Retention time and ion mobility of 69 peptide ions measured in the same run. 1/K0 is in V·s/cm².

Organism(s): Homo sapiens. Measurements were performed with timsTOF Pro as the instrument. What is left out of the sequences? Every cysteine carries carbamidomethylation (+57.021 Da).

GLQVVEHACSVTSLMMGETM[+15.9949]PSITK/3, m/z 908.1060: 74.6 min, 1/K0 1.135
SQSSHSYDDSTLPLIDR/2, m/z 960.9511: 49.6 min, 1/K0 1.150
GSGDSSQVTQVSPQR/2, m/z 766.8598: 25.2 min, 1/K0 0.988
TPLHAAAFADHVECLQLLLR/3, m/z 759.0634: 77.2 min, 1/K0 0.925
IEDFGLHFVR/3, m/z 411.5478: 60.4 min, 1/K0 0.780
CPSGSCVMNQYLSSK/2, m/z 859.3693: 46.3 min, 1/K0 1.072
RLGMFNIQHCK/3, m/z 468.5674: 32.3 min, 1/K0 0.806
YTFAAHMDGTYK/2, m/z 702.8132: 39.3 min, 1/K0 1.000
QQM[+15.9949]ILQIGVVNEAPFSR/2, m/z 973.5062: 75.5 min, 1/K0 1.164
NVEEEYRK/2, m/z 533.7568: 10.4 min, 1/K0 0.852
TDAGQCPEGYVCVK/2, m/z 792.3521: 39.1 min, 1/K0 1.034
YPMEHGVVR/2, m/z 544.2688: 26.2 min, 1/K0 0.865
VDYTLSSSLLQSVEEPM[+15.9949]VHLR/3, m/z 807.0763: 81.6 min, 1/K0 1.042
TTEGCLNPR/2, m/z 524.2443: 19.5 min, 1/K0 0.875
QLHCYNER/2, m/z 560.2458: 4.0 min, 1/K0 0.898
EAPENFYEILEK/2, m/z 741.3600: 72.3 min, 1/K0 1.012
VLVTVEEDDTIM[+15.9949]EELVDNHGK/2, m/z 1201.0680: 66.6 min, 1/K0 1.310
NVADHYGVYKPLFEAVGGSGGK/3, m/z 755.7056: 59.3 min, 1/K0 0.966
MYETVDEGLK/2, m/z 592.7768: 39.6 min, 1/K0 0.910
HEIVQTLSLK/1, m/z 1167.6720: 40.5 min, 1/K0 1.303
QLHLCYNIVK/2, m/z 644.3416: 46.4 min, 1/K0 0.957
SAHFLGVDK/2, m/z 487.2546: 27.2 min, 1/K0 0.832
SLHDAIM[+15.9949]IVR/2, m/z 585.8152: 41.5 min, 1/K0 0.915
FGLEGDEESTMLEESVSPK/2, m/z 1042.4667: 71.2 min, 1/K0 1.187
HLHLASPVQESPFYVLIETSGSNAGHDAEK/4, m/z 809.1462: 74.2 min, 1/K0 1.057
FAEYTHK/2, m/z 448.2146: 11.9 min, 1/K0 0.788
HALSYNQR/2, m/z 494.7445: 10.1 min, 1/K0 0.833
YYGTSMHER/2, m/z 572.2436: 17.8 min, 1/K0 0.906
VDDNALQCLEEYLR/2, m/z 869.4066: 91.7 min, 1/K0 1.093
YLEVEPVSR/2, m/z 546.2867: 40.6 min, 1/K0 0.910
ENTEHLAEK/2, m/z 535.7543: 2.9 min, 1/K0 0.850
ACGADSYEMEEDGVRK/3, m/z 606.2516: 30.0 min, 1/K0 0.861
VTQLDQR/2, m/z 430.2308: 15.4 min, 1/K0 0.791
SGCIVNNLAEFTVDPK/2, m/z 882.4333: 72.2 min, 1/K0 1.135
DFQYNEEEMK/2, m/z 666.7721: 40.8 min, 1/K0 0.983
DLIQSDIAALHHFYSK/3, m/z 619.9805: 75.3 min, 1/K0 0.863
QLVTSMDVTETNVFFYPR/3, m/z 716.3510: 86.1 min, 1/K0 0.960
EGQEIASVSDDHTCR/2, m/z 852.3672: 26.0 min, 1/K0 1.092
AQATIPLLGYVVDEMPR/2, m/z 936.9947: 101.7 min, 1/K0 1.134
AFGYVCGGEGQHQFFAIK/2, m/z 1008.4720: 61.6 min, 1/K0 1.224
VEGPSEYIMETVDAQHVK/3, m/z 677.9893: 65.3 min, 1/K0 0.953
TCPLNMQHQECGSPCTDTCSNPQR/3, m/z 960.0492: 32.9 min, 1/K0 0.992
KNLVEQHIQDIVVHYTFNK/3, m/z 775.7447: 65.8 min, 1/K0 1.007
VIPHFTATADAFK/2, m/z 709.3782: 52.0 min, 1/K0 1.019
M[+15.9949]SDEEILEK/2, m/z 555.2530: 30.3 min, 1/K0 0.878
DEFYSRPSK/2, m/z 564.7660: 22.6 min, 1/K0 0.871
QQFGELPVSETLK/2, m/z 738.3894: 60.3 min, 1/K0 1.026
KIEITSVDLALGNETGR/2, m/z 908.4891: 61.4 min, 1/K0 1.117
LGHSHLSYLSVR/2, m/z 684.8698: 31.6 min, 1/K0 0.985
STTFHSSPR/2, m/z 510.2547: 3.9 min, 1/K0 0.849
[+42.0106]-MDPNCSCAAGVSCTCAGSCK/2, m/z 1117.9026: 44.1 min, 1/K0 1.211
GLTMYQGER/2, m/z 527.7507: 31.9 min, 1/K0 0.885
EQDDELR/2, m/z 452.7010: 13.9 min, 1/K0 0.819
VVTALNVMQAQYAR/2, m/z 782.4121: 60.3 min, 1/K0 1.041
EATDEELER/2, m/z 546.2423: 22.5 min, 1/K0 0.863
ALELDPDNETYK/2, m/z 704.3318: 46.5 min, 1/K0 0.995
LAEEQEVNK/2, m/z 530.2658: 19.1 min, 1/K0 0.852
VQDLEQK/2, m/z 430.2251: 12.1 min, 1/K0 0.790
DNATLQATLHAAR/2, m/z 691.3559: 37.3 min, 1/K0 0.990
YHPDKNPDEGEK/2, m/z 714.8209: 4.0 min, 1/K0 0.955
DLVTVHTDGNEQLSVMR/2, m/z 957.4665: 55.9 min, 1/K0 1.142
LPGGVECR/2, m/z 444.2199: 24.7 min, 1/K0 0.795
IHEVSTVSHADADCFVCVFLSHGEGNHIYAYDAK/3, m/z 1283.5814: 69.5 min, 1/K0 1.262
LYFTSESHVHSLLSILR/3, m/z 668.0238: 74.6 min, 1/K0 0.927
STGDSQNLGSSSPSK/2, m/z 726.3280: 17.3 min, 1/K0 0.973
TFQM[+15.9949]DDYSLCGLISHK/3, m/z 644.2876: 62.4 min, 1/K0 0.910
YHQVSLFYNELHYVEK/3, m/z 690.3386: 60.3 min, 1/K0 0.977
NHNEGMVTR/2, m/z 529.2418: 1.9 min, 1/K0 0.849
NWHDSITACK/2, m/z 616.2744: 27.3 min, 1/K0 0.915